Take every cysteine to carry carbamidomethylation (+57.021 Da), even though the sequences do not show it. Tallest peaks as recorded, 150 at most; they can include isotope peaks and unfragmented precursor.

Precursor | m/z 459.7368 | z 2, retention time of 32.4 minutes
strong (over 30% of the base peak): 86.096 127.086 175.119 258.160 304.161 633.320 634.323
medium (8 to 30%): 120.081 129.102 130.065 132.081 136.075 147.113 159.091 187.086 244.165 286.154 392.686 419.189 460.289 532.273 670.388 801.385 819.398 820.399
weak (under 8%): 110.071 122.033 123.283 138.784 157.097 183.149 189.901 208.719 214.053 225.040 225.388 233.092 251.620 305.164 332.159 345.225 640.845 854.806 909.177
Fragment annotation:
- y1, 175.119
- y2, 304.161
- y3, 419.189
- y4, 532.273
- y5, 633.320
- y6, 819.398
- b2, 286.154
- y6-H2O, 801.385
- a2, 258.160
- immonium L/I, 86.096
- immonium W, 159.091
- y2 13C, 305.164
- y5 13C, 634.323
- y6 13C, 820.399
Peptide: VWTIDER (confident)
Modifications: none
Bonds covered: 6 of 6
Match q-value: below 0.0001

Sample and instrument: Sample organism: Prevotella intermedia ATCC 25611 = DSM 20706. The sample: strain: ATCC 25611. Protease: trypsin. For these measurements the instrument was Orbitrap Fusion Lumos.